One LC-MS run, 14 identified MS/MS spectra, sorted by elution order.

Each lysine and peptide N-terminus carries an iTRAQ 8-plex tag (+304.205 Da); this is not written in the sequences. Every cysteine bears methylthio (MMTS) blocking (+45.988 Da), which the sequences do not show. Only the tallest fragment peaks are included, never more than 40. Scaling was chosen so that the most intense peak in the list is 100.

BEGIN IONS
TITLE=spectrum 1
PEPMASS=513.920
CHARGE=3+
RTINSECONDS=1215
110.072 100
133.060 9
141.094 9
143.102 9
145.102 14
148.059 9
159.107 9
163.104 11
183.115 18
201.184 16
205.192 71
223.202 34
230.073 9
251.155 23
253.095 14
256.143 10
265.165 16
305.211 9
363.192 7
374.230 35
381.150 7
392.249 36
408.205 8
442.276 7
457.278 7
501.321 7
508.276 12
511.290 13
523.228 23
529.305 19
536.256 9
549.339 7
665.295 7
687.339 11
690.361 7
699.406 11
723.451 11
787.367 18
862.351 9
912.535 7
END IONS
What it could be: {"SHLGNVHDQDN": "99%"}
Monoisotopic mass: 1538.7380 Da; Intensity explained: 33%; Protein's organism: Homo sapiens; Residues the ladder does not order: L3-G4, N5-V6, H7-D10
Labelled peaks: y(1) 133.060, b(1) 392.249, b(2) 529.305, b(4) 699.406, b(6) 912.535, y(2)-H2O 230.073, b(2)-H2O 511.290, HDQ internal 381.150, imm H 110.072, tag ion 305.211

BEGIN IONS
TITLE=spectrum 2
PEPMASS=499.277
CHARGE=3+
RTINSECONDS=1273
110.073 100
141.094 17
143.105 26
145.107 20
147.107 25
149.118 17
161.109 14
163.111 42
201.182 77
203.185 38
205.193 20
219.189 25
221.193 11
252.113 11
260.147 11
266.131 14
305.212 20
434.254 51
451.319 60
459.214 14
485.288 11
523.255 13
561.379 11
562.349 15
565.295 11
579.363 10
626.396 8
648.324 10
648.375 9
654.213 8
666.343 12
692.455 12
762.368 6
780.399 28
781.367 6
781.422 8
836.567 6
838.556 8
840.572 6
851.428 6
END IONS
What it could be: {"EMTNHQK": "95%"}
Monoisotopic mass: 1494.8074 Da; Intensity explained: 36%; Protein's organism: Homo sapiens; Residues the ladder does not order: N4-Q6
Labelled peaks: y(1) 451.319, b(1) 434.254, b(2) 565.295, b(3) 666.343, b(6)++ 523.255, y(2)-NH3 562.349, b(3)-H2O 648.324, b(4)-H2O 762.368, imm H 110.073, tag ion 305.212

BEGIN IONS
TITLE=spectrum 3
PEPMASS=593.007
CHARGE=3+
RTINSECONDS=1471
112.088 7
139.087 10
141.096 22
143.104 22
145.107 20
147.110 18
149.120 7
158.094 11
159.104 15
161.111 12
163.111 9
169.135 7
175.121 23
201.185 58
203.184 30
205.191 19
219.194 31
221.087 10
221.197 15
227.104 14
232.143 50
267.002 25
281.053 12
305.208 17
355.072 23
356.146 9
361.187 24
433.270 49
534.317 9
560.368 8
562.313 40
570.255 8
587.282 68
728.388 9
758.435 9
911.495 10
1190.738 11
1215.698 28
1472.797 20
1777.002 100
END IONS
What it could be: {"QEPVKPEEGR": "99%"}
Monoisotopic mass: 1775.9991 Da; Intensity explained: 50%; Protein's organism: Homo sapiens; Residues the ladder does not order: P3-V4, P6-E7
Labelled peaks: y(1) 175.121, y(2) 232.143, y(3) 361.187, y(5) 587.282, y(8) 1215.698, b(1) 433.270, b(2) 562.313, b(4) 758.435, b(5) 1190.738, y(1)-NH3 158.094, y(5)-NH3 570.255, a(2) 534.317, precursor 1777.002, PEE internal 356.146, imm R-NH3 112.088

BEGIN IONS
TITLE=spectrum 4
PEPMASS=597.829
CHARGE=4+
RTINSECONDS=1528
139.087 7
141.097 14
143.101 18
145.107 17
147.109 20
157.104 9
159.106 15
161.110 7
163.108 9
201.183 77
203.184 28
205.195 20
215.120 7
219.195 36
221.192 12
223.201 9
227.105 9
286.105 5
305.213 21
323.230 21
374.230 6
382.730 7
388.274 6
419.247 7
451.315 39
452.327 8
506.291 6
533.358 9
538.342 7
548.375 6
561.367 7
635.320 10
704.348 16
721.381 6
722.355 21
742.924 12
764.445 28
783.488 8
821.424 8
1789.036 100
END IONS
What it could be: {"NSESVDQGAKPESK": "99%"}
Monoisotopic mass: 2387.3060 Da; Intensity explained: 22%; Protein's organism: Homo sapiens; Residues the ladder does not order: D6-K10, P11-E12
Labelled peaks: y(1) 451.315, y(2) 538.342, y(4) 764.445, y(4)++ 382.730, b(1) 419.247, b(2) 506.291, b(3) 635.320, b(4) 722.355, b(5) 821.424, b(4)-H2O 704.348

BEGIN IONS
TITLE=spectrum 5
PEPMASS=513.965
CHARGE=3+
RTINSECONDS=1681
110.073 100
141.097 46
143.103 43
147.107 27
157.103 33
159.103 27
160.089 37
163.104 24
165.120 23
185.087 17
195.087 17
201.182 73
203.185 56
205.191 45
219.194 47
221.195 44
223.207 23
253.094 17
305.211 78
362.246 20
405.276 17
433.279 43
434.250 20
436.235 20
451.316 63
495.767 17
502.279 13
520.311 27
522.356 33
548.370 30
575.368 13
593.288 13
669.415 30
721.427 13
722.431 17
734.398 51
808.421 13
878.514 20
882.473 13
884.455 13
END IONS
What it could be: {"QSVDHFAK": "99%"}
Monoisotopic mass: 1538.8667 Da; Intensity explained: 37%; Protein's organism: Homo sapiens; Residues the ladder does not order: V3-D4
Labelled peaks: y(1) 451.316, y(2) 522.356, y(3) 669.415, b(1) 433.279, b(2) 520.311, b(4) 734.398, b(5)++ 436.235, y(6)-NH3++ 502.279, a(1) 405.276, imm H 110.073, tag ion 305.211

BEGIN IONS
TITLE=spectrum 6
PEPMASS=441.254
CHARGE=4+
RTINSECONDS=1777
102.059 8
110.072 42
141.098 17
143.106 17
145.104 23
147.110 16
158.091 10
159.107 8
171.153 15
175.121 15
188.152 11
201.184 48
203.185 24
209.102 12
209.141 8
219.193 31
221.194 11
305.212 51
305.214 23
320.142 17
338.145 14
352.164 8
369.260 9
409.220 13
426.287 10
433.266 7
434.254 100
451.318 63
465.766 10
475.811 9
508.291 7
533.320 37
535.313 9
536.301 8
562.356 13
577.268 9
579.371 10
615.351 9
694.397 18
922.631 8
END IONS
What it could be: {"EVVEAHVDQK": "99%"}
Monoisotopic mass: 1760.9882 Da; Intensity explained: 47%; Protein's organism: Homo sapiens; Residues the ladder does not order: V3-A5, H6-V7
Labelled peaks: y(1) 451.318, y(2) 579.371, y(3) 694.397, y(5)++ 465.766, y(8)++ 615.351, b(1) 434.254, b(2) 533.320, y(2)-NH3 562.356, EAH internal 338.145, imm H 110.072, tag ion 305.212

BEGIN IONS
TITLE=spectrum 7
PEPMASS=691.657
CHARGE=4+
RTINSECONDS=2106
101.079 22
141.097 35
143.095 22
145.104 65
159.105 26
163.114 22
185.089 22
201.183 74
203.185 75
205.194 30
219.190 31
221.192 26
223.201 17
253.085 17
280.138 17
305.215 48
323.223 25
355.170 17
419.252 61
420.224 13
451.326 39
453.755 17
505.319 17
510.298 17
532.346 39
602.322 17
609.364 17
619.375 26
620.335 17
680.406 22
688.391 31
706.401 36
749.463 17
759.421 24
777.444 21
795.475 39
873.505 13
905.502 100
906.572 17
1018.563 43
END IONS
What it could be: {"NISSAQIVGPGPKPEASAK": "99%"}
Monoisotopic mass: 2762.6059 Da; Intensity explained: 41%; Protein's organism: Homo sapiens; Residues the ladder does not order: V8-G9, P10-K13, P14-A18
Labelled peaks: y(1) 451.326, y(6)++ 453.755, y(10)++ 795.475, y(12)++ 873.505, b(1) 419.252, b(2) 532.346, b(3) 619.375, b(4) 706.401, b(5) 777.444, b(6) 905.502, y(2)-NH3 505.319, b(4)-H2O 688.391, b(5)-H2O 759.421, tag ion 305.215

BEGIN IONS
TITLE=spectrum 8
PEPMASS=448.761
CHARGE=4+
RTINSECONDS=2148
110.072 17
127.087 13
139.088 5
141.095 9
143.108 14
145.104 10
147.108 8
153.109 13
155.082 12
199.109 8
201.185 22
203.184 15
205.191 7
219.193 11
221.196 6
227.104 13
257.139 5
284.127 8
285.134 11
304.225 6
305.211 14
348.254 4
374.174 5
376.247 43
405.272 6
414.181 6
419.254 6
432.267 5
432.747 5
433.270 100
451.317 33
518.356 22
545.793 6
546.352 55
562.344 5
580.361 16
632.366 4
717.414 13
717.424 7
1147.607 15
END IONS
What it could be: {"AGLVGPEFHEK": "99%"}
Monoisotopic mass: 1791.0140 Da; Intensity explained: 70%; Protein's organism: Homo sapiens; Residues the ladder does not order: P6-E7
Labelled peaks: y(1) 451.317, y(2) 580.361, y(3) 717.424, y(4)++ 432.747, y(6)++ 545.793, y(7) 1147.607, b(1) 376.247, b(2) 433.270, b(3) 546.352, y(2)-H2O 562.344, a(1) 348.254, a(2) 405.272, a(3) 518.356, GP-CO internal 127.087, GP internal 155.082, PE-CO internal 199.109, PE internal 227.104, FH-CO internal 257.139, FH internal 285.134, imm H 110.072, tag ion 305.211

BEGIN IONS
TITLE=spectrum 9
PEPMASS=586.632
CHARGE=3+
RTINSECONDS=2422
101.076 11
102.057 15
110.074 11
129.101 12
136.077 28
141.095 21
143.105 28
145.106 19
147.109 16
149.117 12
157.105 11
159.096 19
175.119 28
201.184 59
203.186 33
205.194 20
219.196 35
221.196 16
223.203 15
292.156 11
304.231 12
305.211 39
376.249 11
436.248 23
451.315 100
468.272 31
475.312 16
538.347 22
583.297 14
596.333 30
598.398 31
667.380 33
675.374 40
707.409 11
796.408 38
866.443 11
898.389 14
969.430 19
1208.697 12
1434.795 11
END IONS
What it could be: {"YQAECSQFK": "99%"}
Monoisotopic mass: 1756.8738 Da; Intensity explained: 35%; Protein's organism: Homo sapiens; Residues the ladder does not order: C5-Q7
Labelled peaks: y(1) 451.315, y(2) 598.398, b(1) 468.272, b(2) 596.333, b(3) 667.380, b(4) 796.408, imm Y 136.077, tag ion 305.211

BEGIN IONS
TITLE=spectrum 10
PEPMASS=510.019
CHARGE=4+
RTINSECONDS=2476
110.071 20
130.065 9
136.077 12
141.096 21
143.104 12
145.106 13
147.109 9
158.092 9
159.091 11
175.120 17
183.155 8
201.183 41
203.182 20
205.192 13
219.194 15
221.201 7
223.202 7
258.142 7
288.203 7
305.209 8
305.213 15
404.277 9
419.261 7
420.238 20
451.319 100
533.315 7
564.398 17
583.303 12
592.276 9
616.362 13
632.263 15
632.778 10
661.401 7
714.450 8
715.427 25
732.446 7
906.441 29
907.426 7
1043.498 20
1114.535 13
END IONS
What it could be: {"DLEEDHACIPIK": "99%"}
Monoisotopic mass: 2036.0532 Da; Intensity explained: 41%; Protein's organism: Homo sapiens; Residues the ladder does not order: E3-D5, I9-P10
Labelled peaks: y(1) 451.319, y(2) 564.398, b(1) 420.238, b(2) 533.315, b(5) 906.441, b(6) 1043.498, b(7) 1114.535, b(8)++ 632.263, imm H 110.071, tag ion 305.213

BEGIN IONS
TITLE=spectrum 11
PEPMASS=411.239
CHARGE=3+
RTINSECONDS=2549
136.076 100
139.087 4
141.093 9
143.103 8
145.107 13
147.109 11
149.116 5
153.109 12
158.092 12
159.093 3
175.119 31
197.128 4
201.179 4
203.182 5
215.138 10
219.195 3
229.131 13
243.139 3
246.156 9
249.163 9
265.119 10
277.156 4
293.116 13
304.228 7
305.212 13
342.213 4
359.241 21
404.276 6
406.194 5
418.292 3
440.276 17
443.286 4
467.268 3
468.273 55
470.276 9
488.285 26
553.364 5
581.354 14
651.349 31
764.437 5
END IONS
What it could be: {"YLYEIAR": "99%"}
Monoisotopic mass: 1230.6915 Da; Intensity explained: 76%; Residues the ladder does not order: none
Labelled peaks: y(1) 175.119, y(2) 246.156, y(3) 359.241, y(4) 488.285, y(5) 651.349, y(6) 764.437, b(1) 468.273, b(2) 581.354, y(1)-NH3 158.092, y(2)-NH3 229.131, y(3)-NH3 342.213, y(4)-H2O 470.276, a(1) 440.276, a(2) 553.364, YE-CO internal 265.119, LY internal 277.156, YE internal 293.116, LYE internal 406.194, imm Y 136.076, tag ion 305.212

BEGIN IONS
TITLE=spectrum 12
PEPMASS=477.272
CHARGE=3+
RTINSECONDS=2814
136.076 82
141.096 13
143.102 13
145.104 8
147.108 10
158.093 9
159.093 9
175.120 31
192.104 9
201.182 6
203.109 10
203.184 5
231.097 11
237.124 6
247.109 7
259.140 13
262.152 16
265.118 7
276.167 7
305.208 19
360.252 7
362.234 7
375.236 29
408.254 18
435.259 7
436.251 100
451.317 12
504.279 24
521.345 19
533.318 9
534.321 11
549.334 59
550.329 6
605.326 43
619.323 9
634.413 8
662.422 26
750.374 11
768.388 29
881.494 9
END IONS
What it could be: {"MLLYTEVTR": "99%"}
Monoisotopic mass: 1428.7953 Da; Intensity explained: 72%; Residues the ladder does not order: none
Labelled peaks: y(1) 175.120, y(2) 276.167, y(3) 375.236, y(4) 504.279, y(5) 605.326, y(6) 768.388, b(1) 436.251, b(2) 549.334, b(3) 662.422, y(1)-NH3 158.093, y(2)-NH3 259.140, y(6)-H2O 750.374, a(1) 408.254, a(2) 521.345, TE internal 231.097, YT-CO internal 237.124, YT-H2O internal 247.109, YT internal 265.118, imm Y 136.076

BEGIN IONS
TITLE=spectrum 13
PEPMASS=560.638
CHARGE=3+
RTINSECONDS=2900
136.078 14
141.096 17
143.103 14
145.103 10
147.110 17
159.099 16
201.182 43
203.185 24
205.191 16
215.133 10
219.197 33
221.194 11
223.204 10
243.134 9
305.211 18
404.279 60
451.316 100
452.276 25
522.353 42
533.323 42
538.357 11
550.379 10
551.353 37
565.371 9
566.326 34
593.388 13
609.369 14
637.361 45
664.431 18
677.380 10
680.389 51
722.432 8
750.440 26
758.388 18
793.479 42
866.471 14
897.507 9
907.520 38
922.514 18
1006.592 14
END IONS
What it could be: {"VEFLECSAK": "99%"}
Monoisotopic mass: 1678.8884 Da; Intensity explained: 40%; Protein's organism: Homo sapiens; Residues the ladder does not order: C6-S7
Labelled peaks: y(1) 451.316, y(2) 522.353, y(4) 758.388, b(1) 404.279, b(2) 533.323, b(3) 680.389, b(4) 793.479, b(5) 922.514, tag ion 305.211

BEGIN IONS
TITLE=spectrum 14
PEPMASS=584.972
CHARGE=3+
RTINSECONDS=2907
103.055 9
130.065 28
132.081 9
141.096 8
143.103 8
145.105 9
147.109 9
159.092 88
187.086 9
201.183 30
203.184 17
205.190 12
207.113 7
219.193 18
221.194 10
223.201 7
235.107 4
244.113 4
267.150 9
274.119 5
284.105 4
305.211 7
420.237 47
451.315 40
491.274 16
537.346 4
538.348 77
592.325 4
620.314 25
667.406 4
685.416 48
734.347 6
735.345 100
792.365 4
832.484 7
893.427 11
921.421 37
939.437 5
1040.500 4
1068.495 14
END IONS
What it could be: {"DAEDWFFSK": "99%"}
Monoisotopic mass: 1751.8980 Da; Intensity explained: 71%; Protein's organism: Homo sapiens; Residues the ladder does not order: none
Labelled peaks: y(1) 451.315, y(2) 538.348, y(3) 685.416, y(4) 832.484, b(1) 420.237, b(2) 491.274, b(3) 620.314, b(4) 735.345, b(5) 921.421, b(6) 1068.495, y(3)-H2O 667.406, a(3) 592.325, a(5) 893.427, a(6) 1040.500, FS-CO internal 207.113, FS internal 235.107, imm W 159.092, tag ion 305.211

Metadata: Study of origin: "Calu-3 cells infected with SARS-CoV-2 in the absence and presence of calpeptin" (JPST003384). Species of origin: Homo sapiens. The study examines how the proteome of the human lung adenocarcinoma cell line Calu-3 changes on SARS-CoV-2 infection. Infection was done with and without calpeptin, a cysteine protease inhibitor that acts on the viral protease Mpro and on host cathepsin L and calpain. Each sample was fractionated, apparently by cation exchange, and the fractions were analysed by LC-MS/MS. Recorded for this sample: strain: Calu-3; material: cells. Peptides were generated by digestion with trypsin. Data were collected on TripleTOF 5600.